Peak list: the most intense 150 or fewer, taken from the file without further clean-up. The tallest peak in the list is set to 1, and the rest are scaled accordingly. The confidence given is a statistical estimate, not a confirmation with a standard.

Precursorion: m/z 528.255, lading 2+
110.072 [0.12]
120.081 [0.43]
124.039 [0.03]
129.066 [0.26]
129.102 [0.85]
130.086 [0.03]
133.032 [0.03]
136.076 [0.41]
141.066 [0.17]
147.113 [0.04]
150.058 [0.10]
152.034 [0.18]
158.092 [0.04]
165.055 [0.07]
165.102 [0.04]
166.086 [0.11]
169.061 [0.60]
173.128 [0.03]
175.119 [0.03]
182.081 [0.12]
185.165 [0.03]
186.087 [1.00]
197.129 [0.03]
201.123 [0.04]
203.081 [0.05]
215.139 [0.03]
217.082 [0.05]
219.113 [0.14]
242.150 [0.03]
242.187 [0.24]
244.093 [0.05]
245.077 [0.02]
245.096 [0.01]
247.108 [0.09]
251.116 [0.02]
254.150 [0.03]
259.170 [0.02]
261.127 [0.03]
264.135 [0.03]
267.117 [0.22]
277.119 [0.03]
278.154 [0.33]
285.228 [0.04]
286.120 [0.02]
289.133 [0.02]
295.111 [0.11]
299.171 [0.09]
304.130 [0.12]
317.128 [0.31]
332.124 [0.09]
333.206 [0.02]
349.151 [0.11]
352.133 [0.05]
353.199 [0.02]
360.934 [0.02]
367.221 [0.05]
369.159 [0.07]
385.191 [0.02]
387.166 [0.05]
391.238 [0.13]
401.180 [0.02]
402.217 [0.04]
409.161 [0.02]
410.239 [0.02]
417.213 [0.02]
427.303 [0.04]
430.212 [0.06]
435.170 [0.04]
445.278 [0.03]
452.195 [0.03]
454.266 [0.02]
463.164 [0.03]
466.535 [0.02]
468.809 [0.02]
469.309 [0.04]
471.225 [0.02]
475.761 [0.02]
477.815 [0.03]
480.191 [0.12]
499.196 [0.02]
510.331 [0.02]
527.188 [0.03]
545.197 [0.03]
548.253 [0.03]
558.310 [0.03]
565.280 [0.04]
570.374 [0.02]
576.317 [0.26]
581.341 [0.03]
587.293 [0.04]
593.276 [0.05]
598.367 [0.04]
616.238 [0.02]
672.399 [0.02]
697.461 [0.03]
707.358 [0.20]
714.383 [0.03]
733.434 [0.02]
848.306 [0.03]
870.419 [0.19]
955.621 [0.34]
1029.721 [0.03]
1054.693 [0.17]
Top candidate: GQYMGQLKM, high, 99%
Modified residues: none | Calculated mass: 1054.4940 Da | Intensity explained: 42% | Bonds covered: 6 of 8 | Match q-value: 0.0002 | Source protein: DNA topoisomerase 2-binding protein 1 (TOPBP1, Q92547) | Location: 227-235 | Taxon: Homo sapiens | Neutral mass: 1054.495 Da
Explained peaks:
b_2	186.087
b_2-NH3	169.061
imm. Y	136.076
y_2	278.154
int MGQ	317.128
y_5	576.317
y_6	707.358
y_7	870.419
y_3	391.238
b_4	480.191
b_3	349.151
y_1	150.058
b_3-NH3	332.124
int GQL	299.171
int MGQL	430.212
int YMG	352.133
a_2	158.092
y_2-NH3	261.127
b_4-NH3	463.164
a_4	452.195

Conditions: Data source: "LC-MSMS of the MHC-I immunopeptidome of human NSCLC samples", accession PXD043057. Organism(s): Homo sapiens. Sample conditions: material: lung tumor tissue; clinical group: non-small cell lung carcinoma; extract: MHC class I immunoprecipitation (W6/32), eluted peptides. Sample preparation did not include digestion with a protease. MS used: orbitrap.